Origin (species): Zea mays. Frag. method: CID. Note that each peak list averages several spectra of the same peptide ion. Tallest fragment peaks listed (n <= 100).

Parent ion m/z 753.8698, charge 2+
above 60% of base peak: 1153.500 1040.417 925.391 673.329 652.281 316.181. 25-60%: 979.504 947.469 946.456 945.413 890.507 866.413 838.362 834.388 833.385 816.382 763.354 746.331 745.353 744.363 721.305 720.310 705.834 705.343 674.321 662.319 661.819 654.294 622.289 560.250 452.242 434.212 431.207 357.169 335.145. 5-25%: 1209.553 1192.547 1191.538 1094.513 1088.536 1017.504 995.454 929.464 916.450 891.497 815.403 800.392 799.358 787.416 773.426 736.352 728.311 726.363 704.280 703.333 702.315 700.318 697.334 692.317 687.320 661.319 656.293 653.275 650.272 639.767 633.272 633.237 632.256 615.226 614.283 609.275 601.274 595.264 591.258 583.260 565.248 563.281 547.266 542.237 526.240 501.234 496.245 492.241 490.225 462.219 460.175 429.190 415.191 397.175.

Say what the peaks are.
316.181 y3 +PSI | 431.207 y4 +D | 560.250 y5 +E | 673.329 y6 +L | 744.363 y7 +A | 815.403 y8 +A | 916.450 y9 +T | 1017.504 y10 +T | 490.225 b4 | 591.258 b5 +T | 692.317 b6 +T | 763.354 b7 +A | 834.388 b8 +A | 947.469 b9 +L | 1191.538 b11 +ED | 542.237 y5-H2O | 726.363 y7-H2O | 746.331 b7-NH3 | 816.382 b8-H2O | 929.464 b9-H2O | 563.281 a5 | 745.353 p-NH3 2+ | 429.190 internal ALED | 674.321 y6 M+1 | 1192.547 b11 M+1

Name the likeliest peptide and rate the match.
INDFTTAALEDPSI - 99%

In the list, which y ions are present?
y3, y4, y5, y6, y7, y8, y9 and y10.